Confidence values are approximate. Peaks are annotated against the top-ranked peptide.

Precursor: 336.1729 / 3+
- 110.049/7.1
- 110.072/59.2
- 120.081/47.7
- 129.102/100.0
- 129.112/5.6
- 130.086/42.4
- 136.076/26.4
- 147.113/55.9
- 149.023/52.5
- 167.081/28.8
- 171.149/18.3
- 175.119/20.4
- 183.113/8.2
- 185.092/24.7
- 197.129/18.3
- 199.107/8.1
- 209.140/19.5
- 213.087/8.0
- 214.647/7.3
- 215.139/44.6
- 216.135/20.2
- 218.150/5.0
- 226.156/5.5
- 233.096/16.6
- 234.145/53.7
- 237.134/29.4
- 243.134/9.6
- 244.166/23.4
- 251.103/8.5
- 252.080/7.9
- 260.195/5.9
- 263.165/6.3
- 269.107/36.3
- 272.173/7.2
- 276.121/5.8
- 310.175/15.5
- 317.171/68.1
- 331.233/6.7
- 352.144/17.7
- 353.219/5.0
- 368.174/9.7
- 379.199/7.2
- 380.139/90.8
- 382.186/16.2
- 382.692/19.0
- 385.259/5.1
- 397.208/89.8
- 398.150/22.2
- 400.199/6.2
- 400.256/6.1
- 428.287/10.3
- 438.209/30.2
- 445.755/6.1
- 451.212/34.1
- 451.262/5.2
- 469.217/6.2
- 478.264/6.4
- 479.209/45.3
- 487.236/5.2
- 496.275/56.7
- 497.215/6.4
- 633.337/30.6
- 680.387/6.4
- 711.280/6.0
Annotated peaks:
immonium H: 110.07
y1-H2O+: 129.10
y1-NH3+: 130.09
immonium Y: 136.08
y1+: 147.11
y3++: 199.11
internal-HV-CO: 209.14
a2+: 215.14
y2-H2O+: 216.14
y2+: 234.15
internal-HV: 237.13
b2+: 243.13
internal-YS: 251.10
internal-MH: 269.11
y5++: 317.17
internal-MHV: 368.17
y3-H2O+: 379.20
internal-EMH-H2O: 380.14
y6++: 382.69
y3+: 397.21
internal-EMH: 398.15
internal-HVY: 400.20
y7-H2O++: 438.21
y4-H2O+: 478.26
y4+: 496.28
internal-EMHV: 497.22
y5+: 633.34
Possible identities:
1. LEMHVYSK - almost certain, 99%
Mods: none
Molecular formula: C45H71N11O13S
Matched intensity: 64%
Bond coverage: 6 of 7

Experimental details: Species sampled: Homo sapiens. Proteolysis: trypsin. Fragmentation: HCD.